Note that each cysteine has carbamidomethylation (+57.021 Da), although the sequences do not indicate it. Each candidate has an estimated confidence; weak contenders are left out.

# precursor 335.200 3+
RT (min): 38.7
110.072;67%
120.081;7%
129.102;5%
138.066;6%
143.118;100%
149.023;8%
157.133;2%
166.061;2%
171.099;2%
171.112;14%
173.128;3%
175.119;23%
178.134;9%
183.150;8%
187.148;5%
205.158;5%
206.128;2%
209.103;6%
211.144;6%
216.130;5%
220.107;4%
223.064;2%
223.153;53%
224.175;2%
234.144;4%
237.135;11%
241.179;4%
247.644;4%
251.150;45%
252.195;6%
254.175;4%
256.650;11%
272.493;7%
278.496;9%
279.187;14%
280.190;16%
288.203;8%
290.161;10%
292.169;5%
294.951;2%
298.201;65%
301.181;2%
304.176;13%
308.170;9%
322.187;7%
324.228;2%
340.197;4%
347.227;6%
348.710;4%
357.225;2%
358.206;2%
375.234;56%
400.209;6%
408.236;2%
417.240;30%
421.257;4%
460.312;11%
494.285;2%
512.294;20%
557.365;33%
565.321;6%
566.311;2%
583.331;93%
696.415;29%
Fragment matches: 175.119 -> y1 +R, 288.203 -> y2 +L, 375.234 -> y3 +S, 512.294 -> y4 +H, 256.650 -> y4^2, 583.331 -> y5 +A, 292.169 -> y5^2, 696.415 -> y6 +I, 348.710 -> y6^2, 417.240 -> y7^2 +H, 278.496 -> y7^3, 171.112 -> b2 +AV, 308.170 -> b3 +H, 421.257 -> b4 +I, 357.225 -> y3-18, 358.206 -> y3-17, 494.285 -> y4-18, 247.644 -> y4-18^2, 565.321 -> y5-18, 340.197 -> y6-17^2, 408.236 -> y7-18^2, 290.161 -> b3-18, 143.118 -> a2, 209.103 -> int. AH, 223.153 -> int. HI-28, 237.135 -> int. VH, 251.150 -> int. HI, 322.187 -> int. HIA, 110.072 -> immonium H
ID: AVHIAHSLR [high]
Matched intensity: 69%
Bonds covered: 7 of 8
Protein match: Alanyl-tRNA editing protein Aarsd1 (AARSD1, Q9BTE6)
Measured neutral mass: 1002.578 Da
Residues the ladder does not order: A1-V2

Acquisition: Sampled organism(s): Homo sapiens. Fragmentation used: HCD.